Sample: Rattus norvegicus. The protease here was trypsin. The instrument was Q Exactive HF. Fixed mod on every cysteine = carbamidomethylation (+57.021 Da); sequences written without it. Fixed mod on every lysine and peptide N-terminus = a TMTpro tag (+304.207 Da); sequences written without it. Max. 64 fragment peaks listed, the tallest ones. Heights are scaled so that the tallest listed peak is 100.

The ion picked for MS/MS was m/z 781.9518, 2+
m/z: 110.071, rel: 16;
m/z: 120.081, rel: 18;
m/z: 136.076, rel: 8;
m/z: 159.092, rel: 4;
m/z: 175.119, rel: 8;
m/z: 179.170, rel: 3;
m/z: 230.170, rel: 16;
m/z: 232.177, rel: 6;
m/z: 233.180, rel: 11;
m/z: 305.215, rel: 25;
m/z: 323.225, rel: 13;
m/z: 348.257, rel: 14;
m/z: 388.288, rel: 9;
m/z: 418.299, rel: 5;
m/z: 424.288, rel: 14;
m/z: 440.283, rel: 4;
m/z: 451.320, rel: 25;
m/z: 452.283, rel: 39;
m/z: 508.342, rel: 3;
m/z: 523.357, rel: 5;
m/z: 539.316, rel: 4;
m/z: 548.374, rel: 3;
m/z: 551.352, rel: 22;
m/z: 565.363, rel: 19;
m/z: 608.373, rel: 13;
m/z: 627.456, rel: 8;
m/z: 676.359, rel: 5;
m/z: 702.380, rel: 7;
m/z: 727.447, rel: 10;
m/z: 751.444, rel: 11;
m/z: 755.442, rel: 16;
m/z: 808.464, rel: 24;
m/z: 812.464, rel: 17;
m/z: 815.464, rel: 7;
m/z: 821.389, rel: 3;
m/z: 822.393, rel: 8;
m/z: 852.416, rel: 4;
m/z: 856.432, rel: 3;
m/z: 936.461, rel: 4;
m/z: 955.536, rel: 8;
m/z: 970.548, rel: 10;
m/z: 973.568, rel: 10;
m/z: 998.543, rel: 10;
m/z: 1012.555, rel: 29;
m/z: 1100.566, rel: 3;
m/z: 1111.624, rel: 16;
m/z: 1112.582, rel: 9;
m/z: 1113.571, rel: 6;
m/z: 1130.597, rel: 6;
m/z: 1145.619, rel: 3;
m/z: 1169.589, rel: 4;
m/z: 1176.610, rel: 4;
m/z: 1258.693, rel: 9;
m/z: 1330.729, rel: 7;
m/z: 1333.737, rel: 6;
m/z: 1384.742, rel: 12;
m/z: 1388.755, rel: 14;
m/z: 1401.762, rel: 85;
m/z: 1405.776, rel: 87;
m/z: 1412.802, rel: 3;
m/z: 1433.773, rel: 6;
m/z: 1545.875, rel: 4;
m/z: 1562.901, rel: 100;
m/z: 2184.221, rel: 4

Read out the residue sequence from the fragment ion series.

Precursor m/z = 781.9518, charge = 2+, neutral mass = 1561.889 Da.

y series, read from the C-terminus, starting from water plus a proton (19.018):
y1 451.320: +432.302 = K(+304.21)
y2 565.363: +114.043 = N
y3 751.444: +186.081 = W
y4 808.464: +57.020 = G
y5 955.536: +147.072 = F
y6 1012.555: +57.019 = G
y7 1111.624: +99.069 = V
From the end of the y ladder to the whole peptide (MH+): 451.27 = F with the terminal +304.21

b series (read from the N-terminus; start 1.007, a proton):
b1 452.283: +451.276 = F with the terminal +304.21
b2 551.352: +99.069 = V
b3 608.373: +57.021 = G
b4 755.442: +147.069 = F
b5 812.464: +57.022 = G
b6 998.543: +186.079 = W
b7 1112.582: +114.039 = N
Step from the final b ion to the whole peptide (MH+ - H2O): 432.30 = K(+304.21)

The spectrum matches FVGFGWNK, whose calculated mass is 1561.890 Da.

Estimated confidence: 0.99
Fragment assignments: 1562.901: p | 452.283: b1 | 1012.555: y6 | 451.320: y1 | 305.215: whole tag | 808.464: y4 | 551.352: b2 | 565.363: y2 | 120.081: Imm-F | 812.464: b5 | 755.442: b4 | 1111.624: y7 | 424.288: a1 | 608.373: b3 | 751.444: y3 | 970.548: a6 | 727.447: a4 | 998.543: b6 | 1112.582: b7 | 955.536: y5 | 523.357: a2 | 159.092: Imm-W